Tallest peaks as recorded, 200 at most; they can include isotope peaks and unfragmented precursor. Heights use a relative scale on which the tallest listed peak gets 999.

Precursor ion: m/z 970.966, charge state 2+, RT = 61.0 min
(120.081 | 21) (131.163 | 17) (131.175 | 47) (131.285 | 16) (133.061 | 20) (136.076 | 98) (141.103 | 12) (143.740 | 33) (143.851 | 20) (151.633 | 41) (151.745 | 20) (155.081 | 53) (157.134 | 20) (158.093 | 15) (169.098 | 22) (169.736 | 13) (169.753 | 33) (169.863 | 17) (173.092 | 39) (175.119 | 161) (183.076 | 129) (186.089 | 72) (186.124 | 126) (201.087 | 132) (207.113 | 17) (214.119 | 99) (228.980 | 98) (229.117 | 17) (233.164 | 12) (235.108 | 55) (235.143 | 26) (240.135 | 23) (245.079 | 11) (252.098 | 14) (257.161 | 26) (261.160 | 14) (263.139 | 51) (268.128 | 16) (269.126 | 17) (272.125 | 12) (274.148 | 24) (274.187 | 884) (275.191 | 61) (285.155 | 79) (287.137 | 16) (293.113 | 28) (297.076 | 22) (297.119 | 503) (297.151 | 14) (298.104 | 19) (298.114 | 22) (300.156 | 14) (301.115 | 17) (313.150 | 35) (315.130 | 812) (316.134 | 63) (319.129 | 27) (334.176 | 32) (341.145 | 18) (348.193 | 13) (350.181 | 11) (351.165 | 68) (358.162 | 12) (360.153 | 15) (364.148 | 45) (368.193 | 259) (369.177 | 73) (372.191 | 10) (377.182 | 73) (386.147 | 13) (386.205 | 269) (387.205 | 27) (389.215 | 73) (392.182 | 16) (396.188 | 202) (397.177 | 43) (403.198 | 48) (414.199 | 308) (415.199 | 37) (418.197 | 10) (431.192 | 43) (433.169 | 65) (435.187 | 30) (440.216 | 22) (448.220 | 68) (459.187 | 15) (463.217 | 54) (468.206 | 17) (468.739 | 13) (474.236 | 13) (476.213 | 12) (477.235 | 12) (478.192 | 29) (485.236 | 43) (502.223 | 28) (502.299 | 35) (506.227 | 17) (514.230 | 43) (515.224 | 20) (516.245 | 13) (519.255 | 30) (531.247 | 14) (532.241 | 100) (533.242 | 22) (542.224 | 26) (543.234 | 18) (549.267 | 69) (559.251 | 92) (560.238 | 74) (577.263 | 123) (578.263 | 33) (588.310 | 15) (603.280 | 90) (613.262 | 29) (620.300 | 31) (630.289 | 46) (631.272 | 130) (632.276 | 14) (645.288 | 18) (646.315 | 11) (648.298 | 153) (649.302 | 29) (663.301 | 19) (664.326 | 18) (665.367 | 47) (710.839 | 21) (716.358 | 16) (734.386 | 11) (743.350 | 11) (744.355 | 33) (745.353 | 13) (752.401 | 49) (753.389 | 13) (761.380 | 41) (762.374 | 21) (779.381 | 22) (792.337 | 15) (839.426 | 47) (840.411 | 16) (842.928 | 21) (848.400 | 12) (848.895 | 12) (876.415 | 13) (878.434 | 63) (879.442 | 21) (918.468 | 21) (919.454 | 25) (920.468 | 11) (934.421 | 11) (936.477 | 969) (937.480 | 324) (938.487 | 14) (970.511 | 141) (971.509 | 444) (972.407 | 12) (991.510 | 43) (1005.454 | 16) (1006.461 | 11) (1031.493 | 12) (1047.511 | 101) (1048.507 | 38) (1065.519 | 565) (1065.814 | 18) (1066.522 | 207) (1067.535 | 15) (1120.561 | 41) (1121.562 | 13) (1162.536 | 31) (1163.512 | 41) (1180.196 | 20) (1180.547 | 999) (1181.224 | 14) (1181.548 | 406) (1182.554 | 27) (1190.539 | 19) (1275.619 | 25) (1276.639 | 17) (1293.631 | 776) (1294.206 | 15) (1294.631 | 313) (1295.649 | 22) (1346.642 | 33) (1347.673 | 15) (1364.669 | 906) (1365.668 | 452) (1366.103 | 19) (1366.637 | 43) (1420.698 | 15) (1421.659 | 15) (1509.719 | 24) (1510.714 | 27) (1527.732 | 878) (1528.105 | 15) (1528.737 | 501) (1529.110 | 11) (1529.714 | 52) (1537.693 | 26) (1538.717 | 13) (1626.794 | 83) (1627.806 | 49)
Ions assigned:
175.119	y1 +R
274.187	y2 +V
389.215	y3 +D
502.299	y4 +L
665.367	y5 +Y
839.426	y7 +SS
936.477	y8 +P
468.739	y8 2+
1065.519	y9 +E
1180.547	y10 +D
1293.631	y11 +I
1364.669	y12 +A
1527.732	y13 +Y
1626.794	y14 +V
201.087	b2 +EA
315.130	b3 +N
414.199	b4 +V
577.263	b5 +Y
648.298	b6 +A
761.380	b7 +I
876.415	b8 +D
1005.454	b9 +E
158.093	y1-NH3
257.161	y2-NH3
372.191	y3-NH3
734.386	y6-H2O
918.468	y8-H2O
919.454	y8-NH3
1047.511	y9-H2O
1162.536	y10-H2O
1163.512	y10-NH3
1275.619	y11-H2O
1509.719	y13-H2O
1510.714	y13-NH3
183.076	b2-H2O
297.119	b3-H2O
298.104	b3-NH3
396.188	b4-H2O
559.251	b5-H2O
560.238	b5-NH3
630.289	b6-H2O
631.272	b6-NH3
744.355	b7-NH3
173.092	a2
287.137	a3
386.205	a4
549.267	a5
620.300	a6
186.089	internal AN
186.124	internal NV-CO
207.113	internal YA-CO
214.119	internal NV
229.117	internal ID
235.108	internal YA
235.143	internal VY-CO
245.079	internal DE
263.139	internal VY
272.125	internal PSS
285.155	internal ANV
300.156	internal AID
334.176	internal VYA
348.193	internal YAI
358.162	internal IDE
377.182	internal NVY
392.182	internal YLD
435.187	internal PSSY
448.220	internal ANVY
463.217	internal YAID
663.301	internal PSSYLD
136.076	immonium Y
275.191	y2 M+1
316.134	b3 M+1
387.205	a4 M+1
415.199	b4 M+1
578.263	b5 M+1
632.276	b6-NH3 M+1
649.302	b6 M+1
745.353	b7-NH3 M+1
937.480	y8 M+1
938.487	y8 M+2
1006.461	b9 M+1
1048.507	y9-H2O M+1
1066.522	y9 M+1
1067.535	y9 M+2
1181.548	y10 M+1
1182.554	y10 M+2
1294.631	y11 M+1
1365.668	y12 M+1
1528.737	y13 M+1
1627.806	y14 M+1
Ranked matches:
1. EANVYAIDEPSSYLDVR	99%
Modifications: none
Theoretical neutral mass: 1939.9163 Da
Explained intensity: 79%
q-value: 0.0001

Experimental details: Sample details: organism: Metallosphaera javensis; material: whole cells; treatment: none (host monoculture). Proteolysis was carried out with trypsin. Which instrument and fragmentation? Orbitrap Exploris 480 and HCD.